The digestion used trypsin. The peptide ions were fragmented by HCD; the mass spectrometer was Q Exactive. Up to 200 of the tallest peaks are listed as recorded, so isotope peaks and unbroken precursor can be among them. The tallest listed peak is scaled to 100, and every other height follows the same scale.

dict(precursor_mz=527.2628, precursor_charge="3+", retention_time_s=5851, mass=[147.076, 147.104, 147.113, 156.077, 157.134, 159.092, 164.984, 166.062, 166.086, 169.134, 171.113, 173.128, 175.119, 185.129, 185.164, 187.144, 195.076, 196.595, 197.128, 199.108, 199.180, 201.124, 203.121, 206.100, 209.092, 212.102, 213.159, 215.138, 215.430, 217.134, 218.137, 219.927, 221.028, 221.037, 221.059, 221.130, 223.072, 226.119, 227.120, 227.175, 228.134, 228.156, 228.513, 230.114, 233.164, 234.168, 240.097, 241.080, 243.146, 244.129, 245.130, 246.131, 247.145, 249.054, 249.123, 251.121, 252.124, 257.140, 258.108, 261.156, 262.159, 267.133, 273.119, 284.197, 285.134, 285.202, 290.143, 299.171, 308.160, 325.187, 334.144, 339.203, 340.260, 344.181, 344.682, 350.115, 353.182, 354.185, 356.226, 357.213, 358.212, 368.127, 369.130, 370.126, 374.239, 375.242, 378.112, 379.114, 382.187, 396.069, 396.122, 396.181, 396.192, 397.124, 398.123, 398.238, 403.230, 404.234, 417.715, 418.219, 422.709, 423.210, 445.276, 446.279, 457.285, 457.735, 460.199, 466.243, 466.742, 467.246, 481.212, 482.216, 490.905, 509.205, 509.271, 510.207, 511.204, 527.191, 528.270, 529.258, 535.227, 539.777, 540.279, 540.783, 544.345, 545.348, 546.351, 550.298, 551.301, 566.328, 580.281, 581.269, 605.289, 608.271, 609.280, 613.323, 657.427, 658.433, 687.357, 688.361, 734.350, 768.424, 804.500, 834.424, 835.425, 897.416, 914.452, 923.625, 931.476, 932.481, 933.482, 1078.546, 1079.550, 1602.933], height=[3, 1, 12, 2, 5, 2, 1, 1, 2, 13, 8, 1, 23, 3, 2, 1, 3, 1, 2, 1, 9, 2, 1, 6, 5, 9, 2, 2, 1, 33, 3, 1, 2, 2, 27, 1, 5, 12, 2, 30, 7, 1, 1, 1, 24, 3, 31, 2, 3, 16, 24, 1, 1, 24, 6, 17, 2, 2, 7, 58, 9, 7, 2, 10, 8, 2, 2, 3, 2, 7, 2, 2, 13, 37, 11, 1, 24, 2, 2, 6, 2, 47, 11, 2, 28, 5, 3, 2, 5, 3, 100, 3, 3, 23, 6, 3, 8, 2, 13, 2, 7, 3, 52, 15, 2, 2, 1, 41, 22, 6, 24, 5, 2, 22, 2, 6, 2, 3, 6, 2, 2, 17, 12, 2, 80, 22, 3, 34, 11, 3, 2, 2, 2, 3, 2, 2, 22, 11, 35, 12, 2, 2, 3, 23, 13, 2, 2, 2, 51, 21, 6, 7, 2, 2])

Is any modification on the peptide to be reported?
Negative.

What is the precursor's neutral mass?
The calculation (m/z − 1.00728) × 3 returns 1578.767 Da.

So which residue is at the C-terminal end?
R, arginine.

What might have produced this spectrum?
EQLMFPFHFLDR, 99%

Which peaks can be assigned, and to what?
| m/z | ion |
|---|---|
| 175.119 | y1+ |
| 230.114 | a2+ |
| 240.097 | b2-H2O+ |
| 241.080 | b2-NH3+ |
| 258.108 | b2+ |
| 273.119 | y2-NH3+ |
| 290.143 | y2+ |
| 344.181 | y5++ |
| 344.682 | y5++ isotope |
| 353.182 | b3-H2O+ |
| 354.185 | b3-H2O+ isotope |
| 382.187 | int. PFH |
| 403.230 | y3+ |
| 404.234 | y3+ isotope |
| 417.715 | y6++ |
| 418.219 | y6++ isotope |
| 457.735 | y7-NH3++ |
| 466.243 | y7++ |
| 466.742 | y7++ isotope |
| 467.246 | y7++ 2nd isotope |
| 529.258 | int. FPFH |
| 539.777 | y8++ |
| 540.279 | y8++ isotope |
| 540.783 | y8++ 2nd isotope |
| 550.298 | y4+ |
| 551.301 | y4+ isotope |
| 687.357 | y5+ |
| 688.361 | y5+ isotope |
| 834.424 | y6+ |
| 835.425 | y6+ isotope |
| 914.452 | y7-NH3+ |
| 931.476 | y7+ |
| 932.481 | y7+ isotope |
| 933.482 | y7+ 2nd isotope |
| 1078.546 | y8+ |
| 1079.550 | y8+ isotope |

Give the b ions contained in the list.
b2.

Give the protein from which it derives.
Small ribosomal subunit protein uS9m (Mrps9, A6INQ7), residues 305 to 316.

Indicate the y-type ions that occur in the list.
y1, y2, y3, y4, y5, y6, y7 and y8.